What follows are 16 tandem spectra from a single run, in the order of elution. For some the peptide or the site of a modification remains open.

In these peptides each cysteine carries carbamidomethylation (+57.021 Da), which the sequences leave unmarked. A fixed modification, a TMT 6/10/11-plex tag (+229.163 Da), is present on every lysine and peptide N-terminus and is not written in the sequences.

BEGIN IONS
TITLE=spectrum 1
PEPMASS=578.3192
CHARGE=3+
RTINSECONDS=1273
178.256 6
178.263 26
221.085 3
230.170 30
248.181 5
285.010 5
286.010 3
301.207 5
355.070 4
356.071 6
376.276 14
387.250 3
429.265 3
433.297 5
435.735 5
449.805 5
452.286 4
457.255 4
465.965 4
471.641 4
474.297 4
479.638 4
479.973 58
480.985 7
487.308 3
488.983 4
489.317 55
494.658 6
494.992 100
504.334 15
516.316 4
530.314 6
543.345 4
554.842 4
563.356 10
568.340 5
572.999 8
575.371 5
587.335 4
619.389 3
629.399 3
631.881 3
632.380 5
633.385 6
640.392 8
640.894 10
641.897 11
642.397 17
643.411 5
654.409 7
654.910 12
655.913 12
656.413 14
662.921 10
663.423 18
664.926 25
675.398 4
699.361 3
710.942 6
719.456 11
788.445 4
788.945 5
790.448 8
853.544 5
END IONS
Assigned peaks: tag ion 230.170; y1 376.276; b6^2 435.735; y2-17 487.308; y2 504.334; y3 575.371; b4-17 699.361
Peptide call: RNESPGASEAQK selected as M+1
Probability: 0.70
Close rivals: other (prob. 0.30)

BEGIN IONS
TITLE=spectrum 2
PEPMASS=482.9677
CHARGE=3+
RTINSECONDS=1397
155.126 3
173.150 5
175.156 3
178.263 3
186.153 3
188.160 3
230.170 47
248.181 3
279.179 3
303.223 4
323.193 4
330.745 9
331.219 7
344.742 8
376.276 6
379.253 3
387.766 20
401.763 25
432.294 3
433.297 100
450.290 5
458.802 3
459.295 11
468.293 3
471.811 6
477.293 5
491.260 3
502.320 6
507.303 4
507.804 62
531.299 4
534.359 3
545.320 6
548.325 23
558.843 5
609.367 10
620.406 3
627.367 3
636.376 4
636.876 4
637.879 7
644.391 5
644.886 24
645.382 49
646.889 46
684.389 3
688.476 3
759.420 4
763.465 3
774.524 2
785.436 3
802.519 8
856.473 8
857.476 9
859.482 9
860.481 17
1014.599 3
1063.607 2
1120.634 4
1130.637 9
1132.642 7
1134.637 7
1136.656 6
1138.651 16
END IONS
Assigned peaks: tag ion 230.170; a1 303.223; y4^2 323.193; b1 331.219; b2^2 344.742; y1 376.276; b3^2 401.763; y2 433.297; b4^2 450.290; precursor-17^3 477.293; b5^2 507.804; y3-17 531.299; y3 548.325; y6^2 558.843; y4-18 627.367; y4 645.382; KNPN(+0.98) internal 684.389; b2 688.476; y5 759.420; a3 774.524; b3 802.519; b5 1014.599
Peptide call: TKNPN(+0.98)GK
Probability: 0.99
Close rivals: nothing close
Calculated monoisotopic mass: 1445.8811 Da; Error: +0.1 ppm; Intensity explained: 55%; Protein's organism: Cricetulus griseus

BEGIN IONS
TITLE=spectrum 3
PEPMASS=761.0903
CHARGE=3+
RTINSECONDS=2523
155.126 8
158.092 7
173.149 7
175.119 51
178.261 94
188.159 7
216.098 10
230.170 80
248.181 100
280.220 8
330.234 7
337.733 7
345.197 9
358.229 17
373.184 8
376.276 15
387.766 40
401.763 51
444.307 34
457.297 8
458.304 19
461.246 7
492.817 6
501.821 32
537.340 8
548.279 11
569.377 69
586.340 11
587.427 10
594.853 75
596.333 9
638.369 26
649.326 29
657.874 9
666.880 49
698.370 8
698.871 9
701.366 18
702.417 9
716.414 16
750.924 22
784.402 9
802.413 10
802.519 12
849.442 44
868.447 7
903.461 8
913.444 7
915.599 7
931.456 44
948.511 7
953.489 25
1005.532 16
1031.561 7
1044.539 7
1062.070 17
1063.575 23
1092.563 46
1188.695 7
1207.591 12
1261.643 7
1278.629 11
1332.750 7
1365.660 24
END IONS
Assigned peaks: y1-17 158.092; y1 175.119; SQ internal 216.098; tag ion 230.170; b2^2 337.733; y3-17 373.184; b3^2 401.763; b4^2 458.304; y4 461.246; b5-18^2 492.817; b5^2 501.821; b6^2 537.340; y5 548.279; b7-17^2 586.340; b1 587.427; b7^2 594.853; b8^2 638.369; y6 649.326; b9-18^2 657.874; b9^2 666.880; b10^2 716.414; b11-18^2 750.924; b3 802.519; y8 849.442; b4 915.599; y9 948.511; y10 1005.532; y11 1092.563; b7 1188.695; y12 1207.591; y13 1278.629; b9 1332.750; y14 1365.660
Peptide call: KSQISADSGVSLTSASQR selected as M+1
Probability: 0.99
Close rivals: nothing close
Calculated monoisotopic mass: 2279.2487 Da; Intensity explained: 53%; Protein's organism: Cricetulus griseus

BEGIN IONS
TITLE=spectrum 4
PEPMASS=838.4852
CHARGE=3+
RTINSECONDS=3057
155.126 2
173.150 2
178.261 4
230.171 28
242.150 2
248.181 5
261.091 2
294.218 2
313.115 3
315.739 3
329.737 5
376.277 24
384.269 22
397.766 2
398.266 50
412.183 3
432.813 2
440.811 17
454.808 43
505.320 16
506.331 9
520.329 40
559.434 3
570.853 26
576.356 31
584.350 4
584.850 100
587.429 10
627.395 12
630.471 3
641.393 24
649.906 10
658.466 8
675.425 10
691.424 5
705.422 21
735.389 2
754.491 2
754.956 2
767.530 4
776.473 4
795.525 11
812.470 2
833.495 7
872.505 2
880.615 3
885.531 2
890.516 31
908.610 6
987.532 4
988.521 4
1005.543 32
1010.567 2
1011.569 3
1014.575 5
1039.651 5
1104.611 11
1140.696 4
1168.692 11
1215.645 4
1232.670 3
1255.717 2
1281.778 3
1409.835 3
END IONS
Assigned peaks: tag ion 230.171; IQ internal 242.150; ME internal 261.091; b1^2 294.218; b2^2 329.737; y1 376.277; b3^2 398.266; b4^2 454.808; y2 505.320; b5^2 520.329; a1 559.434; y3 576.356; b6^2 584.850; b1 587.429; a2 630.471; b7^2 641.393; b2 658.466; y4 675.425; b8^2 705.422; b9^2 754.956; a3 767.530; y5 776.473; b3 795.525; b10^2 812.470; y6 833.495; y7-18 872.505; a4 880.615; y7 890.516; b4 908.610; y8-18 987.532; y8-17 988.521; y8 1005.543; b5 1039.651; y9 1104.611; a6 1140.696; b6 1168.692; y10-17 1215.645; y10 1232.670; b7 1281.778; b8 1409.835
Peptide call: KAHLMEIQVN(+0.98)GGTVAEK
Probability: 0.99
Close rivals: nothing close
Calculated monoisotopic mass: 2512.4292 Da; Error: +1.8 ppm; Intensity explained: 80%; Protein's organism: Cricetulus griseus

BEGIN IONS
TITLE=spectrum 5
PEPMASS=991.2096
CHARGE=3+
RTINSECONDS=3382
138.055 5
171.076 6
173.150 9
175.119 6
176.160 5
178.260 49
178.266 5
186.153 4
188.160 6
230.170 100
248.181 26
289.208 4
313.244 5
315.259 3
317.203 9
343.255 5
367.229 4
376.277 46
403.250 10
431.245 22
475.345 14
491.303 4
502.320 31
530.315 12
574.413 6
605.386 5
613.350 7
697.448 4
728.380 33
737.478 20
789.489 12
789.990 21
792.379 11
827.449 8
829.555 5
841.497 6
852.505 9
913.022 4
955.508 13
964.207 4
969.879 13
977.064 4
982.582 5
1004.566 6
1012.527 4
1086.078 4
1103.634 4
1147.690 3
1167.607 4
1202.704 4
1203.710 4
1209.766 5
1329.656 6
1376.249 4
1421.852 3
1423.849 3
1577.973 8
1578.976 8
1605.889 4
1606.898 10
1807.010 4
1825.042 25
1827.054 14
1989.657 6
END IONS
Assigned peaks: tag ion 230.170; a1 289.208; b1 317.203; y1 376.277; a2 403.250; b2 431.245; y2 475.345; a3 502.320; b3 530.315; y3 574.413; y6^2 605.386; b4-64 613.350; y8^2 697.448; b5-64 728.380; y4 737.478; y10^2 789.489; y10^2 iso1 789.990; b5 792.379; b6-64 827.449; PSAIKD internal 841.497; y5 852.505; b7-64 955.508; b8-64 1012.527; y6 1209.766; b11-64 1329.656; y10 1577.973; y10 iso1 1578.976
Peptide call: SNVM(+15.99)DVQGSTEPSAIKDYVVK selected as M+1
Probability: 0.99
Close rivals: nothing close
Calculated monoisotopic mass: 2969.5988 Da; Intensity explained: 61%

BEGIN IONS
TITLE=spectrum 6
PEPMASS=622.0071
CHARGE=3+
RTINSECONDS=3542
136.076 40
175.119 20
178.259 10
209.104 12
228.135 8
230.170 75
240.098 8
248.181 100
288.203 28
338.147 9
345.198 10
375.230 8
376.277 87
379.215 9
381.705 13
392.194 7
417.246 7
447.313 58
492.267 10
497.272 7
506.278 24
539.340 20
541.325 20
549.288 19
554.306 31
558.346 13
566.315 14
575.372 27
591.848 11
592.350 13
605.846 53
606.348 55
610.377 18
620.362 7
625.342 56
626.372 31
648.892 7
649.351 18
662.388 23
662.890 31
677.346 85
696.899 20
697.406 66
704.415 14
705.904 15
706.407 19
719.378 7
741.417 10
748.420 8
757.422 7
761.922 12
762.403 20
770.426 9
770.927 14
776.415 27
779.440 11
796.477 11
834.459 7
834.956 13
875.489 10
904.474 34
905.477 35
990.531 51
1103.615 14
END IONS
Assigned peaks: Imm-Y 136.076; tag ion 230.170; b1 345.198; y1 376.277; b2 492.267; y2 539.340; b3 549.288; y3 626.372; y9-17^2 649.351; b4 677.346; y4 697.406; a5 748.420; b5 776.415; y5 796.477; b6 904.474; b6 iso1 905.477
Peptide call: DFGQVQYVASYK selected as M+1
Probability: 0.99
Close rivals: nothing close
Calculated monoisotopic mass: 1861.9980 Da; Intensity explained: 37%

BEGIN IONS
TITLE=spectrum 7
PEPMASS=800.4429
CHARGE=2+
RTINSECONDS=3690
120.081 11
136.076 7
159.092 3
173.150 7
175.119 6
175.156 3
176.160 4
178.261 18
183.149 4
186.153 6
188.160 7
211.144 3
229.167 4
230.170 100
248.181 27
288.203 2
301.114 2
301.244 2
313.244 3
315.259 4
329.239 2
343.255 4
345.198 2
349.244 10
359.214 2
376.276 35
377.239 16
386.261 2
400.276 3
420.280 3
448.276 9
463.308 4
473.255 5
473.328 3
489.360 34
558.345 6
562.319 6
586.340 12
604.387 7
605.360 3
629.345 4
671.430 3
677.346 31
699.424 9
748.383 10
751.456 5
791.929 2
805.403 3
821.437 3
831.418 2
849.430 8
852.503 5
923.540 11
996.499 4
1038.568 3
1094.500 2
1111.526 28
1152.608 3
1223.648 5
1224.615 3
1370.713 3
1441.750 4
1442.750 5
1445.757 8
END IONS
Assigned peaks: Imm-F 120.081; tag ion 230.170; AND internal 301.114; a1 349.244; y1 376.276; b1 377.239; a2 420.280; b2 448.276; y2 489.360; b3 562.319; y3 604.387; b4 677.346; b5 748.383; y4 751.456; precursor-17^2 791.929; a6 821.437; b6-18 831.418; b6 849.430; y5 852.503; y6 923.540; b7 996.499; y7 1038.568; b8-17 1094.500; b8 1111.526; y8 1152.608; y9 1223.648; b9 1224.615
Peptide call: FANDATFDIK
Probability: 0.99
Close rivals: nothing close
Calculated monoisotopic mass: 1598.8710 Da; Error: +0.2 ppm; Intensity explained: 65%; Protein's organism: Cricetulus griseus

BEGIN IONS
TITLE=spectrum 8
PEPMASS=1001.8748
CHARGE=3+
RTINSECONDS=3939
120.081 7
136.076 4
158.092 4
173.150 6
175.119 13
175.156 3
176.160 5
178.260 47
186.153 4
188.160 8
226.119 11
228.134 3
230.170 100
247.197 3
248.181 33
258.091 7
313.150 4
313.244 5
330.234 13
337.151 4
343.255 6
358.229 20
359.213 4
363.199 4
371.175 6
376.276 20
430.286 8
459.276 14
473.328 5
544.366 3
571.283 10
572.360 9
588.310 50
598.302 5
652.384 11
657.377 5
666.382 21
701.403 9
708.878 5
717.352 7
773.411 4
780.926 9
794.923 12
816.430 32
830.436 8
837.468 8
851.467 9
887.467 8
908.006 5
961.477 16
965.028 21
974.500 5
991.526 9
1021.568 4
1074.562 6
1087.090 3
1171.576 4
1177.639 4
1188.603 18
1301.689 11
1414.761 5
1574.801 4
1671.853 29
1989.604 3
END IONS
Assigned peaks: y1-17 158.092; y1 175.119; PQ internal 226.119; IN internal 228.134; tag ion 230.170; PC internal 258.091; PQS internal 313.150; a1 330.234; b1 358.229; y3 363.199; PCL internal 371.175; b2 459.276; a3 544.366; y5-17 571.283; b3 572.360; y5 588.310; PCLIN internal 598.302; b8-18^2 657.377; b8^2 666.382; b4 701.403; y6 717.352; b10^2 794.923; b5 816.430; y7 830.436; b11^2 851.467; b6 887.467; b12^2 908.006; y8 961.477; b13^2 965.028; b7 974.500; b14^2 1021.568; y9 1074.562; b15^2 1087.090; y10-17 1171.576; y10 1188.603; y11 1301.689; y12 1414.761; y13 1574.801; y14 1671.853
Peptide call: QTLEDASKPCLINIMIEPQSTR selected as M+1
Probability: 0.99
Close rivals: nothing close
Calculated monoisotopic mass: 3001.5982 Da; Intensity explained: 70%

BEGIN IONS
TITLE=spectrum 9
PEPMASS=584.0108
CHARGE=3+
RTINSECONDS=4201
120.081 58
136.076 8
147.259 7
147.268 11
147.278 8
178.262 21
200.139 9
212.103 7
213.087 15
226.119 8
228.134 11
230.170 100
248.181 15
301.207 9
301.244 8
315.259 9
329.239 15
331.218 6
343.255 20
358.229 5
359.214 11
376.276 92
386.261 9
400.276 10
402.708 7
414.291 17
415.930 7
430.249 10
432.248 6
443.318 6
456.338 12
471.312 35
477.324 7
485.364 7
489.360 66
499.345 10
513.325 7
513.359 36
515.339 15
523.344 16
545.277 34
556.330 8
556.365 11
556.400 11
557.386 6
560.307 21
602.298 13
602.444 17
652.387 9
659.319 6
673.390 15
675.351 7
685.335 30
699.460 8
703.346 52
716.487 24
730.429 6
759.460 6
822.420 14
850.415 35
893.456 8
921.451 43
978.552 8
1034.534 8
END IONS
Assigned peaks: Imm-F 120.081; LN-28 internal 200.139; LN internal 228.134; tag ion 230.170; a1 331.218; b1 359.214; y1 376.276; b2 430.249; y2 489.360; b3 545.277; b4 602.298; y3 602.444; a5 675.351; b5-18 685.335; y4-17 699.460; b5 703.346; y4 716.487; a6 822.420; b6 850.415; a7 893.456; b7 921.451; b8 1034.534
Peptide call: EAN(+0.98)GTFALNLLK
Probability: 0.99
Close rivals: nothing close
Calculated monoisotopic mass: 1749.0078 Da; Error: +1.6 ppm; Intensity explained: 58%

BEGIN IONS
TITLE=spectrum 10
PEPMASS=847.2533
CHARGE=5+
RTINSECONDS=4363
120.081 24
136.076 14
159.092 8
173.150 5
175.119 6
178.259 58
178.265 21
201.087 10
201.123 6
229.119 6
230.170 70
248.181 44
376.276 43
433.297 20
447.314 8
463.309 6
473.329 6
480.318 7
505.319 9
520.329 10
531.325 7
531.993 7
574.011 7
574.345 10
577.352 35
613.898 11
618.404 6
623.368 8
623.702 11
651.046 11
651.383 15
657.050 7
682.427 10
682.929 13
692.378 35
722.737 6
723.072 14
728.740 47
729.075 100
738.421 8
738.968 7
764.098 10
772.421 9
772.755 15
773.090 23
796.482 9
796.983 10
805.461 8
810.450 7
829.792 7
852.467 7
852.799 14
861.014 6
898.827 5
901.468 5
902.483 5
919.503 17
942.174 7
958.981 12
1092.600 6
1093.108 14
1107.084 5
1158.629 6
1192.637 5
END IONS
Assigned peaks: Imm-F 120.081; tag ion 230.170; y1 376.276; y2 433.297; a3 473.329; b5^2 480.318; y3 520.329; b11^3 531.325; b12^3 574.011; b12^3 iso1 574.345; y4 577.352; b8^2 613.898; b9^2 682.427; b9^2 iso1 682.929; y5 692.378; b16^3 728.740; b16^3 iso1 729.075; b10^2 738.968; b17^3 772.421; b17^3 iso1 772.755; b17^3 iso2 773.090; b11^2 796.482; b11^2 iso1 796.983; y6 805.461; y7-17 902.483; y7 919.503; b16^2 1092.600; b16^2 iso1 1093.108
Peptide call: TIGTKPVAHIDQFTTDMLGSAELAEEVNLN(+0.98)GSGK
Probability: 0.90
Close rivals: nothing close
Calculated monoisotopic mass: 4231.2291 Da; Error: +0.2 ppm; Intensity explained: 60%

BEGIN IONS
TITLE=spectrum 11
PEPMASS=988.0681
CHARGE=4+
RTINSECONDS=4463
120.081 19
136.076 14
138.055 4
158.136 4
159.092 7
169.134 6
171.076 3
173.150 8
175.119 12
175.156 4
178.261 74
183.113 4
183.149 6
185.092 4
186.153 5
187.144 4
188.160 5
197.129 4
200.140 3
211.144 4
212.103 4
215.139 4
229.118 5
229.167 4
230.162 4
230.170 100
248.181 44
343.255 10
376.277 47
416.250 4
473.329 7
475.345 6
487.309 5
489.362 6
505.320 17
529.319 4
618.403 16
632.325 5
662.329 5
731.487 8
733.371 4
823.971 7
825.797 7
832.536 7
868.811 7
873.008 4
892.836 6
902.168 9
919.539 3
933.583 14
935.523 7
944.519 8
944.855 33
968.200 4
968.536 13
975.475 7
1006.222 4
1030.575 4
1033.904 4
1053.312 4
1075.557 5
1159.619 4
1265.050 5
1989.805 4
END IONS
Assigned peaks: Imm-W 159.092; tag ion 230.170; y1 376.277; b1 416.250; y2-18 487.309; y2 505.320; y3 618.403; b3 632.325; y4 731.487; b4 733.371; b15^3 825.797; y5 832.536; b16^3 868.811; b11^2 873.008; y6 933.583; b18^3 944.519; b18^3 iso1 944.855; b19^3 968.200; b19^3 iso1 968.536; b6 975.475
Peptide call: WSETQNVTIKVEKEDEVQAITTLIEK selected as M+1
Probability: 0.99
Close rivals: nothing close
Calculated monoisotopic mass: 3947.2278 Da; Intensity explained: 47%

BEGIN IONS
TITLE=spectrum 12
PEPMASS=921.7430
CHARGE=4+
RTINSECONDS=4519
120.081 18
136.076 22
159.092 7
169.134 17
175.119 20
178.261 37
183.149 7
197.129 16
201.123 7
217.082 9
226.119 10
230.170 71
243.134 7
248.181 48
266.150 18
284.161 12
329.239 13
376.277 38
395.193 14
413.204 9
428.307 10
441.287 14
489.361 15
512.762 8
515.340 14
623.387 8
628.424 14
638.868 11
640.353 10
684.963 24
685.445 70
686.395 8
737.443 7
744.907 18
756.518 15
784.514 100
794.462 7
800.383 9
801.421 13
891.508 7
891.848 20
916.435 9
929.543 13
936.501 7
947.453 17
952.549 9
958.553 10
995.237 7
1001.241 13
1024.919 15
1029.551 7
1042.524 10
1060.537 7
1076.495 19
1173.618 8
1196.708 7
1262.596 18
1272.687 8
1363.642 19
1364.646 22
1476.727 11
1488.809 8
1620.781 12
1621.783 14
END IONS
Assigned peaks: Imm-F 120.081; y1 175.119; GPA internal 226.119; tag ion 230.170; PVS-18 internal 266.150; PVS internal 284.161; b1 329.239; PVSE internal 413.204; b2 428.307; b3 515.340; b4 628.424; y6 640.353; b5 685.445; a6 756.518; b6 784.514; y7 800.383; y8 947.453; y9 1076.495; b10 1196.708; y11 1262.596; y12 1363.642; y12 iso1 1364.646; y13 1476.727; y15 1620.781; y15 iso1 1621.783
Peptide call: VVSIGVPVSELLDDPSGPAGSLTSVEFCGGTHLR selected as M+2
Probability: 0.90
Close rivals: nothing close
Calculated monoisotopic mass: 3680.8923 Da; Intensity explained: 52%; Protein's organism: Cricetulus griseus

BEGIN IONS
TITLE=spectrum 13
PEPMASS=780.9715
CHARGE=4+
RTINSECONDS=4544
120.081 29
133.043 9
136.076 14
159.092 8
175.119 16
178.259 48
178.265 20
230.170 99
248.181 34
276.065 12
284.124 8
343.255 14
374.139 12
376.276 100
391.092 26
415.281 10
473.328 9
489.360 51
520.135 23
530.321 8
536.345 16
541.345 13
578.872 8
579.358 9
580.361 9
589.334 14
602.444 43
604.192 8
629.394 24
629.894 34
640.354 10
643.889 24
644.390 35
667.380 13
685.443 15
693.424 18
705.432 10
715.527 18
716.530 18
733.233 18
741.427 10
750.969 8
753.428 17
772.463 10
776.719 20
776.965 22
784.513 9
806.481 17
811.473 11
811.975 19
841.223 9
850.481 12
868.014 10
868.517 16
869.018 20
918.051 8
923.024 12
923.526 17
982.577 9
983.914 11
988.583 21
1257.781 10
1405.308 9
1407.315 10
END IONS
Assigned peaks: tag ion 230.170; b1 343.255; y1 376.276; b3^2 415.281; y2 489.360; b5^2 536.345; b7^2 643.889; b7^2 iso1 644.390; b8^2 693.424; y4 705.432; y5 806.481; y10^2 811.473; y10^2 iso1 811.975; y11^2 868.014; y11^2 iso1 868.517; y11^2 iso2 869.018
Peptide call: LKELESQVLSLEKETSELK selected as M+1
Probability: 0.99
Close rivals: nothing close
Calculated monoisotopic mass: 3118.8512 Da; Intensity explained: 38%

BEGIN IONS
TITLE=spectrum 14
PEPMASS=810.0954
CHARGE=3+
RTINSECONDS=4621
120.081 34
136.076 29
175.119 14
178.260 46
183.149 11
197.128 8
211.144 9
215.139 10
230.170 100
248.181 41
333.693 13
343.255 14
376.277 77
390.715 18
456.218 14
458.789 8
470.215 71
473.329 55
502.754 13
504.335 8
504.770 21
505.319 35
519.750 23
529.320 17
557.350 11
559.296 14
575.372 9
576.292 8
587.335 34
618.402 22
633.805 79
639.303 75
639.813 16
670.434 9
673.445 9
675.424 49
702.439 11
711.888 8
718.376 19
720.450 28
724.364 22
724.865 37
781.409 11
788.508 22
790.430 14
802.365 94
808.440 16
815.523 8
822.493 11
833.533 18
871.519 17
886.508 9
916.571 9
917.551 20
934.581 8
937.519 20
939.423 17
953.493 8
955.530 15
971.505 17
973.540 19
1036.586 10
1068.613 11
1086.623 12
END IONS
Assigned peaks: Imm-Y 136.076; tag ion 230.170; y1 376.277; b5^2 470.215; y2 505.319; b6^2 519.750; b7^2 576.292; y3 618.402; b8^2 633.805; b3 639.303; y4 675.424; y5 788.508; b4 802.365; y6 917.551; b5 939.423
Peptide call: MYDYHVLDMIELGIEK selected as M+1
Probability: 0.99
Close rivals: nothing close
Calculated monoisotopic mass: 2426.2631 Da; Intensity explained: 47%

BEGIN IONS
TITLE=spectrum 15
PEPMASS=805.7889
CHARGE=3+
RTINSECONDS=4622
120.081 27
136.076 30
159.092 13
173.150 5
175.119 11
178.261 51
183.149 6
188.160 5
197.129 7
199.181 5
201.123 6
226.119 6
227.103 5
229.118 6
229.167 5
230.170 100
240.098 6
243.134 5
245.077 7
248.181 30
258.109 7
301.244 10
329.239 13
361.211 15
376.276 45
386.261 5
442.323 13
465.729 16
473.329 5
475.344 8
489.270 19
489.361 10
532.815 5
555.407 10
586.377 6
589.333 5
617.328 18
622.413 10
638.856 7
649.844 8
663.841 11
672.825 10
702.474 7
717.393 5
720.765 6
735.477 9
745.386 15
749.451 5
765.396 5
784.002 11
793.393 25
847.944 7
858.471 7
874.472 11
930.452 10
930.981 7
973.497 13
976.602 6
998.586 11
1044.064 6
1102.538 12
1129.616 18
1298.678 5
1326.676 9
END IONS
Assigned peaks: Imm-F 120.081; tag ion 230.170; a1 301.244; b1 329.239; y1 376.276; b2 442.323; y2 475.344; b3 555.407; y3 622.413; b4 702.474; y14^2 930.981; y7 976.602; y16^2 1044.064; a9 1298.678; b9 1326.676
Peptide call: VLIFQEESEIPASVFVK + a sodium ion in place of a proton (+21.982 Da) (site open)
Probability: 0.90
Close rivals: nothing close
Protein's organism: Cricetulus griseus

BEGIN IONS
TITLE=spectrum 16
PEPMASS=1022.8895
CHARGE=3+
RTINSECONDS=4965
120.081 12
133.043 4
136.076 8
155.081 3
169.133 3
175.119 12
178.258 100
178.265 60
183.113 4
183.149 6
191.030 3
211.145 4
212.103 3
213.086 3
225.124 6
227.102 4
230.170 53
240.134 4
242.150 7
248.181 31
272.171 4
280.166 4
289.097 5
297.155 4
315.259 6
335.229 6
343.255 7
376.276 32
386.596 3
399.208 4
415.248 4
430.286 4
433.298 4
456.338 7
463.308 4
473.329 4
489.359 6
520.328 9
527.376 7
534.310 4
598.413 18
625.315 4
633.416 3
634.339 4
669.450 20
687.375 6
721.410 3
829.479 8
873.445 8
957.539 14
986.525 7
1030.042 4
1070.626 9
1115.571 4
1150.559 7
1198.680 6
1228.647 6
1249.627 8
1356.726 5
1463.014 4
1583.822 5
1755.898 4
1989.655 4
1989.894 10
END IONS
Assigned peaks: Imm-C(cam) 133.043; y1 175.119; tag ion 230.170; a1 315.259; b1 343.255; b2 456.338; b3 527.376; b4 598.413; b5 669.450; y6 687.375; b6 829.479; y8 873.445; b7 957.539; y9 986.525; b8 1070.626; y10 1115.571; b9 1198.680; y11 1228.647; y12 1356.726; y14 1583.822; y16 1755.898
Peptide call: LLAAACQLQLN(+0.98)GNLQLELGEALAQER
Probability: 0.80
Close rivals: LLAAACQLQLNGN(+0.98)LQLELGEALAQER (prob. 0.05)

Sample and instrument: Organism of origin: Cricetulus griseus. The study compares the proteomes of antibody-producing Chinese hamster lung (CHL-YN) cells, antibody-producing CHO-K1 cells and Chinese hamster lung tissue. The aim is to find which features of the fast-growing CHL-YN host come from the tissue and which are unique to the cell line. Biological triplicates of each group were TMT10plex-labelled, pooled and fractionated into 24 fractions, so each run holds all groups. RIPA lysis, DTT/iodoacetamide, SP3 cleanup, on-bead trypsin digestion, TMT10plex labelling, pooling, basic reversed-phase fractionation into 24 fractions; nanoLC C18 90 min gradient, Orbitrap Fusion Lumos, data-dependent top-15 HCD MS2. Recorded for this sample: tmt channels: CHO-K1-IgG cells, CHL-YN-IgG cells, lung tissue (triplicates); fraction: 12. Cleaved with trypsin. Spectra were recorded on Orbitrap Fusion Lumos using HCD fragmentation.